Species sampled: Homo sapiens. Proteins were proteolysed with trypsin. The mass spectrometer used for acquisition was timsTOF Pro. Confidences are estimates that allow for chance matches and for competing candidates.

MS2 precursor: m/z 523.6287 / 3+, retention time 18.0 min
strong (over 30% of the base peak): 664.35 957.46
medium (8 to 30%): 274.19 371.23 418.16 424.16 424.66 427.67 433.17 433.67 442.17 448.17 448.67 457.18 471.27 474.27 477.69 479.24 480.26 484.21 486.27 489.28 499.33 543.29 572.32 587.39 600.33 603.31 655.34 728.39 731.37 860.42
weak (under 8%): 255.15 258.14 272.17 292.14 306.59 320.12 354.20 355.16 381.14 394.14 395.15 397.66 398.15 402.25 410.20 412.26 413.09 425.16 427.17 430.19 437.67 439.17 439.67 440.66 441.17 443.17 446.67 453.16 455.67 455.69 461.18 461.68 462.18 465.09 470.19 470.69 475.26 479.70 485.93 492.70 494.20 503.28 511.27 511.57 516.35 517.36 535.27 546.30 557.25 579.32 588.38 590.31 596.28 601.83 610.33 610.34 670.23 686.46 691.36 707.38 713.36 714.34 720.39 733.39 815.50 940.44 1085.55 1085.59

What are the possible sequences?
IKELKPEQETTPR
Confidence: 99%

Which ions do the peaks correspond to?
y2	272.17
y4	474.27
y5	603.31
y6	731.37
y7	860.42
y8	957.46
y8^2	479.24
y9	1085.55
y9^2	543.29
y11^2	664.35
y12^2	728.39
y12^3	485.93
b3	371.23
y2-17	255.15
y6-18	713.36
y6-17	714.34
y8-17	940.44
y11-18^2	655.34
b3-17	354.20
b8-17^2	475.26
b10-17^2	590.31
int(PEQ)	355.16
int(PEQE)	484.21
int(KELK)	499.33
Likely interfering peptide: DDEVAQLKK (2+, m/z 523.28): y4 516.35, y5 587.39, y6 686.46, y7 815.50